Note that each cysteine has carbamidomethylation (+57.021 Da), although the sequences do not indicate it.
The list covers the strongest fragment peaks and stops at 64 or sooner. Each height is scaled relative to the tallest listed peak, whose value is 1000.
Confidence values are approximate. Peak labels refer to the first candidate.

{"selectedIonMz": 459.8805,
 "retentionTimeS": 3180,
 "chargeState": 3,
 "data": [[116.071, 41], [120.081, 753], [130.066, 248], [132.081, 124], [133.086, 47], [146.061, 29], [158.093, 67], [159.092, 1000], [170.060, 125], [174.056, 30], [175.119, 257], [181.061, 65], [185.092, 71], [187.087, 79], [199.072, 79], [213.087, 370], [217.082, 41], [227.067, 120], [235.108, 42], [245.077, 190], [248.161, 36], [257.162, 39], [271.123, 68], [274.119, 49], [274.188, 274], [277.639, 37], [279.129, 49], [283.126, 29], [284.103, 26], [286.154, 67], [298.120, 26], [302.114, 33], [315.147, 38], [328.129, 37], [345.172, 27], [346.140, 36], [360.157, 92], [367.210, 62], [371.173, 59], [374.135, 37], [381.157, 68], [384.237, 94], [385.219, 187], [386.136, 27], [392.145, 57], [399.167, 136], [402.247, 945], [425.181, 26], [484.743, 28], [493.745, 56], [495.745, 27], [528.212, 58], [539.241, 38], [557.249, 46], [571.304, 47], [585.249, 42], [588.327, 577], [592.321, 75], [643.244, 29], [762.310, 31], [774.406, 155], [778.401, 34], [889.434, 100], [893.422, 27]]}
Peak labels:
175.119 y1
274.188 y2
402.247 y3
588.327 y4
774.406 y5
889.434 y6
493.745 y7²⁺
245.077 b2
392.145 b3
158.093 y1-NH3
257.162 y2-NH3
384.237 y3-H2O
385.219 y3-NH3
571.304 y4-NH3
286.154 y4-NH3²⁺
484.743 y7-H2O²⁺
227.067 b2-H2O
374.135 b3-H2O
217.082 a2
185.092 int. PD-CO
213.087 int. PD
274.119 int. DW-CO
302.114 int. DW
315.147 int. WQ
360.157 int. DFP
399.167 int. PDW
585.249 int. PDWW
120.081 imm(F)
159.092 imm(W)
Proposed peptides:
  EDFPDWWQVR, probability 99%
Mods: none
Chemical formula: C65H84N16O18
Precursor error: +3.4 ppm
Share of listed intensity explained: 76%
Bond coverage: 8 of 9
From protein: Cytoplasmic tyrosine-protein kinase BMX (BMX, P51813)
Observed mass: 1376.620 Da

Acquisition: The biological material was derived from Homo sapiens. Cleaved with trypsin. The peptide ions were fragmented by HCD.